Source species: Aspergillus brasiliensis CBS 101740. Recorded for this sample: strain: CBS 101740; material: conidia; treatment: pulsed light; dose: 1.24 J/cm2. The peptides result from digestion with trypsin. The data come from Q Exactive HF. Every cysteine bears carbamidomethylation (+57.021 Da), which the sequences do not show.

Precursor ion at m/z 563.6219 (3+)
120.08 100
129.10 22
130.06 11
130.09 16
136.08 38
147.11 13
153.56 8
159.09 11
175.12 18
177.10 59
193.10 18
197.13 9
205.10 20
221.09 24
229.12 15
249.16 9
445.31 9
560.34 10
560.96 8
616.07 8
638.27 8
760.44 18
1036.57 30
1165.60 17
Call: GFGYVEFETVDGLKK 99%
Formula: C79H117N17O24
Calculated mass: 1687.8457 Da
Precursor mass error: -1.1 ppm
Share of listed intensity explained: 78%
Bond coverage: 6 of 14
From protein: RRM domain-containing protein (ASPBRDRAFT_59357, A0A1L9U5H6)
Location: 121-135
Organism: Aspergillus brasiliensis
Neutral mass: 1687.844 Da
Annotated peaks: imm. F (120.08) | y1-H2O (129.10) | y1-NH3 (130.09) | imm. Y (136.08) | y1 (147.11) | a2 (177.10) | int. GY-CO (193.10) | b2 (205.10) | int. GY (221.09) | int. VE (229.12) | y4 (445.31) | y5 (560.34) | y9 (1036.57) | y10 (1165.60)